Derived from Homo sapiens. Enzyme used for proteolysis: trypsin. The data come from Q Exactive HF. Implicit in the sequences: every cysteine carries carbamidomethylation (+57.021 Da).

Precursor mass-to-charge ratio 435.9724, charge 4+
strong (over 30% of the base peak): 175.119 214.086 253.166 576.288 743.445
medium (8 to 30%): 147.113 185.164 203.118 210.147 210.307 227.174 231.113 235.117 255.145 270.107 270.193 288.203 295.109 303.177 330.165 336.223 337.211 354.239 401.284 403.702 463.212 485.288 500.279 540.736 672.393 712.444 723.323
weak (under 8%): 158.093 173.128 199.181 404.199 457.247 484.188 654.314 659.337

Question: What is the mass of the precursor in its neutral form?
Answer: M = (m/z − 1.00728) × 4 = 1739.860 Da.

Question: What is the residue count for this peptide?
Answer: 15 residues long.

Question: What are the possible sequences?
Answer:
  LRPGDDSSHDLM(+15.99)LLR (confidence 0.99)

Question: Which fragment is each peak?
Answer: 158.09 y1-NH3, 175.12 y1, 253.17 b2-NH3, 270.11 int. PGD, 270.19 b2, 288.20 y2, 401.28 y3, 457.25 y7^2, 540.74 b10^2, 654.31 b6

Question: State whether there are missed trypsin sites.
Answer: There are none.

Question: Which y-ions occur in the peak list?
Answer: y1, y2, y3 and y7.

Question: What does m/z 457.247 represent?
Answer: The signal at m/z 457.247 is annotated y7^2: the last 7 residues (HDLMLLR), charge 2+.